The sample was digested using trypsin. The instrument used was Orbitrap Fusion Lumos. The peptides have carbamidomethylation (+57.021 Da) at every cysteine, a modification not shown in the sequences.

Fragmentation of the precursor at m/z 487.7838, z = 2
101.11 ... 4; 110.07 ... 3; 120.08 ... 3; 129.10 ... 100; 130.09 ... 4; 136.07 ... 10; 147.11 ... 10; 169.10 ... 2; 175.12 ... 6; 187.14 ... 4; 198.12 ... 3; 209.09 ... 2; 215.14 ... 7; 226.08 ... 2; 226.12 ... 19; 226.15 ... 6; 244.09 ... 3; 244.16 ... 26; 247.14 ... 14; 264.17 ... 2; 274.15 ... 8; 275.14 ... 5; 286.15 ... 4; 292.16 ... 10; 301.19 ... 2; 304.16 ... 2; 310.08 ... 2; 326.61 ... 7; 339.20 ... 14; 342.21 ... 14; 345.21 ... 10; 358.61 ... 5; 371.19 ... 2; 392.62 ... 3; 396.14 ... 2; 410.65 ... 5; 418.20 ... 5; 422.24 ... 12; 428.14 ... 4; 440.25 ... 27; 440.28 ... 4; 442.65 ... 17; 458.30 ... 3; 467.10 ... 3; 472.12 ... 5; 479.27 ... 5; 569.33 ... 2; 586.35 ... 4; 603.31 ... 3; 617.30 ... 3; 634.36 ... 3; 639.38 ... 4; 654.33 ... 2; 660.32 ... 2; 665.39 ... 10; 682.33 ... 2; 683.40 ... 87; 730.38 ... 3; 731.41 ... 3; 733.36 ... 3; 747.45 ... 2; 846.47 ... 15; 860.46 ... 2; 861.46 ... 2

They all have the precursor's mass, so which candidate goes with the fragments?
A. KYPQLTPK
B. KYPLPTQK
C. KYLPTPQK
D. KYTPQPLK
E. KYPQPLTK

Answer: A (KYPQLTPK). b and y ions matched in the spectrum: 9 for A, 6 for B, 5 for C, 5 for D and 7 for E.

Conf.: confident, 99%
Peaks accounted for: 147.11 y1+; 244.16 y2+; 345.21 y3+; 458.30 y4+; 586.35 y5+; 683.40 y6+; 342.21 y6++; 846.47 y7+; 292.16 b2+; 129.10 y1-H2O+; 130.09 y1-NH3+; 226.15 y2-H2O+; 440.28 y4-H2O+; 569.33 y5-NH3+; 665.39 y6-H2O+; 274.15 b2-H2O+; 275.14 b2-NH3+; 101.11 a1+; 264.17 a2+; 479.27 precursor-NH3++; 187.14 int. LT-CO; 198.12 int. PQ-CO; 215.14 int. LT; 226.12 int. PQ; 339.20 int. PQL; 440.25 int. PQLT; 136.07 Imm-Y